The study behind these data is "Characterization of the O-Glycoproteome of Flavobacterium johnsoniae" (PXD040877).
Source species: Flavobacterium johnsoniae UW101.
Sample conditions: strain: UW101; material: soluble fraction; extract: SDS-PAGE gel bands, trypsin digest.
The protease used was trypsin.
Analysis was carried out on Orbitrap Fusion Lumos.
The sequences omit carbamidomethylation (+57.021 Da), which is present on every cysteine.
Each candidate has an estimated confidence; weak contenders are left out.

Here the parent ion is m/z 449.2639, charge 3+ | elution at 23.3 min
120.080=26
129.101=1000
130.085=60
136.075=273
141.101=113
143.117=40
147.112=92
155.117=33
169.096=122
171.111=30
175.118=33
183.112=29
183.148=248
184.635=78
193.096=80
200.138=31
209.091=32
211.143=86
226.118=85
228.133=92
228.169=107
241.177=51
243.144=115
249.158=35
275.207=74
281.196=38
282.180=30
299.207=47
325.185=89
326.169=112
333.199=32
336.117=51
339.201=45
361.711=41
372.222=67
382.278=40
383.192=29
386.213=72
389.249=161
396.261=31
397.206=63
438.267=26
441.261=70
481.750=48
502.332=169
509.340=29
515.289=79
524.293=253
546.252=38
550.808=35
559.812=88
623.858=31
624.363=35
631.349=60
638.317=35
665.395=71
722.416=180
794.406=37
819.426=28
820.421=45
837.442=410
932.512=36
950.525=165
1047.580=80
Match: VKAPIN(deam)GYINKK, very high, 99%
Mods: deamidation on N6 | Chemical formula: C62H104N16O17 | Intensity explained: 75% | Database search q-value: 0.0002 | From protein: Efflux transporter, RND family, MFP subunit (Fjoh_1267, A5FKH6) | Precursor neutral mass: 1344.770 Da
Peak assignments:
m/z 129.10: y1-H2O
m/z 130.09: y1-NH3
m/z 136.08: Imm-Y
m/z 141.10: b3-H2O 2+
m/z 147.11: y1
m/z 169.10: internal-AP
m/z 200.14: internal-KA
m/z 211.14: b2-NH3
m/z 228.13: internal-IN
m/z 228.17: b2
m/z 243.14: internal-NK
m/z 275.21: y2
m/z 281.20: b3-H2O
m/z 282.18: b3-NH3
m/z 299.21: b3
m/z 326.17: internal-PIN(deam)
m/z 333.20: y5 2+
m/z 336.12: internal-N(deam)GY
m/z 361.71: y6 2+
m/z 372.22: y3-NH3
m/z 383.19: internal-PIN(deam)G
m/z 389.25: y3
m/z 396.26: b4
m/z 397.21: internal-APIN(deam)
m/z 502.33: y4
m/z 509.34: b5
m/z 524.29: y9 2+
m/z 546.25: internal-PIN(deam)GY
m/z 559.81: y10 2+
m/z 623.86: y11 2+
m/z 624.36: b6
m/z 665.40: y5
m/z 722.42: y6
m/z 820.42: y7-NH3
m/z 837.44: y7
m/z 950.53: y8
m/z 1047.58: y9